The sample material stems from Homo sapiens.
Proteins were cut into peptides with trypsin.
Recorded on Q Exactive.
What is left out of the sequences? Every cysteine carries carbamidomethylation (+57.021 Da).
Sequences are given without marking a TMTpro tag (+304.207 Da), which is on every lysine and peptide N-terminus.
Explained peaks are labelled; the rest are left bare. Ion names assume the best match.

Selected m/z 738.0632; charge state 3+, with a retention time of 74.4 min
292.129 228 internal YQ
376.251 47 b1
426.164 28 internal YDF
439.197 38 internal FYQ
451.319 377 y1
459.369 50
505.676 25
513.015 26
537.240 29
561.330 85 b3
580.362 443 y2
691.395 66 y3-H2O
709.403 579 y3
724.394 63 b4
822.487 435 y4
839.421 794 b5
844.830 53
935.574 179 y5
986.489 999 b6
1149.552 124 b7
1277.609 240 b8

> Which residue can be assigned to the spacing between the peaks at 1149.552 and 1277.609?
Spacing 128.057 -> glutamine (Q), residue mass 128.059.

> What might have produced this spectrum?
#1 AANYDFYQLLEEK | 0.99

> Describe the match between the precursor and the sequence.
Theoretical m/z = 738.0642, thus error = -1.4 ppm.

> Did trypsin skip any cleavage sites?
Count: 0.

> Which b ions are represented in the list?
b1, b3, b4, b5, b6, b7 and b8.